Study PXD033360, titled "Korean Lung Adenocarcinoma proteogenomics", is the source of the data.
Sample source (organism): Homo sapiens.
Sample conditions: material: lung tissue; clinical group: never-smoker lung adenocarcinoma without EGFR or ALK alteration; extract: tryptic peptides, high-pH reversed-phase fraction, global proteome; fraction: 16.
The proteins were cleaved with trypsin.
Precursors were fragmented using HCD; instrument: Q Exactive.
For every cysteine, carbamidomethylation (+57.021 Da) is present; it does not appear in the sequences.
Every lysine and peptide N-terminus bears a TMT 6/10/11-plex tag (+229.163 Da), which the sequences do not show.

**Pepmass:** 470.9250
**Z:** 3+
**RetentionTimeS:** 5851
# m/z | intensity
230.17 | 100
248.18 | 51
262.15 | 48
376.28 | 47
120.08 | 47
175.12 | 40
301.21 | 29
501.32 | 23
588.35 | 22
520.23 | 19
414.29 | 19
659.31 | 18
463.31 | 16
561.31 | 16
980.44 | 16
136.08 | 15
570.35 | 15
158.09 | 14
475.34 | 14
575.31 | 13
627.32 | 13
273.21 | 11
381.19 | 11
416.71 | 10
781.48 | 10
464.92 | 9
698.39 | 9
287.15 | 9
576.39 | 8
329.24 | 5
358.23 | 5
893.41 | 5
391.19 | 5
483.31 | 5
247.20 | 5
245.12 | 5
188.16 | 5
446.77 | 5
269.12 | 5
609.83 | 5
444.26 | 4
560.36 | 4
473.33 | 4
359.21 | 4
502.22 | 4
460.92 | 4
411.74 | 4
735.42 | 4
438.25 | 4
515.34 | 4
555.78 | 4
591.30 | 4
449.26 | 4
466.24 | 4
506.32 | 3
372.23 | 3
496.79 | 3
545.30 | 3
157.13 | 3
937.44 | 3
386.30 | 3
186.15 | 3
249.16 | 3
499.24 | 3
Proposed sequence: ALSSFREESR
Confidence in the match: very high, 99%
Modified residues: only the fixed ones
Calculated mass: 1409.7466 Da
Matched intensity: 60%
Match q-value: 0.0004
Protein match: Gigaxonin (GAN, Q9H2C0)
Location: 19-28
Protein's organism: Homo sapiens
Order not shown by the fragments: none
Peak annotations: 175.12 y1, 262.15 y2, 391.19 y3, 520.23 y4, 499.24 y8 2+, 555.78 y9 2+, 301.21 b1, 414.29 b2, 501.32 b3, 588.35 b4, 735.42 b5, 575.31 b8 2+, 158.09 y1-NH3, 245.12 y2-NH3, 502.22 y4-H2O, 659.31 y5-NH3, 893.41 y7-NH3, 980.44 y8-NH3, 483.31 b3-H2O, 570.35 b4-H2O, 273.21 a1, 386.30 a2, 473.33 a3, 560.36 a4, 464.92 prec-H2O 3+, 120.08 F immonium, 230.17 tag ion